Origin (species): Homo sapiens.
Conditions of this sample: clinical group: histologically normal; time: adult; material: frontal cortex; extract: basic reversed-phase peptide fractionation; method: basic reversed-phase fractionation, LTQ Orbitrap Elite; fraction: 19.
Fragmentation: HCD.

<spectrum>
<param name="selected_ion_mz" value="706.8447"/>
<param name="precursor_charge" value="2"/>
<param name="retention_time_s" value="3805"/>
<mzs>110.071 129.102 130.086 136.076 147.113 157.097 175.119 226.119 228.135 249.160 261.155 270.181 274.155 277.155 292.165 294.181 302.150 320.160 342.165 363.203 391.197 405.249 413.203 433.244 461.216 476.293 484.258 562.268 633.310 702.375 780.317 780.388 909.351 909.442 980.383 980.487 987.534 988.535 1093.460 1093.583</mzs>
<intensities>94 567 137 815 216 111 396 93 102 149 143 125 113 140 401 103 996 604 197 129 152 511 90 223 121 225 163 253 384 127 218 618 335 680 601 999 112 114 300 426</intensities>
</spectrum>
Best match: RYLAEFATGNDR
Probability correct: 90%
Modified residues: none; Precursor mass error: -6.8 ppm; Matched intensity: 13%; Bonds covered: 3 of 11; From protein: 14-3-3 protein epsilon (YWHAE, P62258); Location: 130-141; Observed mass: 1411.675 Da
Peak annotations:
175.119  y(1)
461.216  y(4)
562.268  y(5)
136.076  Imm-Y